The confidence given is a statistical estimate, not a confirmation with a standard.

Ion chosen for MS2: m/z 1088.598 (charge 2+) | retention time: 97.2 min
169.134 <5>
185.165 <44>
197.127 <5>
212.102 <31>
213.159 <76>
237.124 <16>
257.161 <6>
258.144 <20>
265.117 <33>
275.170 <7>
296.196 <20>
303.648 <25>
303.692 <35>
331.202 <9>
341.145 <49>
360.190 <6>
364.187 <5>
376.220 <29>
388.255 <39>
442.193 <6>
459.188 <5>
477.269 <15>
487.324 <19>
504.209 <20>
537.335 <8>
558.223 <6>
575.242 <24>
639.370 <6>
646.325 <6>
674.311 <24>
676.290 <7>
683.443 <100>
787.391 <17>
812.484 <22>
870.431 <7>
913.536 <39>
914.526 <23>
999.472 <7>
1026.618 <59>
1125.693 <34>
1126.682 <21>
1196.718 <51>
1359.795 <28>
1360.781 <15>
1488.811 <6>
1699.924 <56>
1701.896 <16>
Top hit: IVYTPNEYAVLTEPVVLQK (99%)
Modified residues: none
Molecular formula: C102H162N22O30
Calculated mass: 2175.1827 Da
Matched intensity: 81%
Cleavages seen: 14 of 18
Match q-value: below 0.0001
From protein: DNA-directed RNA polymerase subunit beta (rpoB, Q8DS46)
Location: 334-352
Residues the ladder does not order: I1-V2, P5-N6, P14-V15, Q18-K19
Peak assignments: 275.17: y2, 388.26: y3, 487.32: y4, 683.44: y6, 812.48: y7, 913.54: y8, 1026.62: y9, 1125.69: y10, 1196.72: y11, 1359.80: y12, 1488.81: y13, 1699.92: y15, 213.16: b2, 376.22: b3, 477.27: b4, 257.16: y2-H2O, 258.14: y2-NH3, 185.17: a2, 169.13: int PV-CO, 197.13: int PV, 212.10: int PN, 237.12: int YT-CO, 265.12: int YT, 296.20: int PVV, 341.15: int PNE, 364.19: int VYT, 442.19: int TPNE, 504.21: int PNEY, 537.34: int PVVLQ, 575.24: int PNEYA, 674.31: int PNEYAV

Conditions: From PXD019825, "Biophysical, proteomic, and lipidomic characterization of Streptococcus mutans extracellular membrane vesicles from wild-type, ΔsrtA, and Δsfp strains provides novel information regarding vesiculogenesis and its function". Source species: Streptococcus mutans serotype C. Sample details: material: cytoplasmic membrane; medium: Terleckyj defined medium; genotype: wild type. Peptides were generated by digestion with trypsin. MS instrument: Q Exactive HF.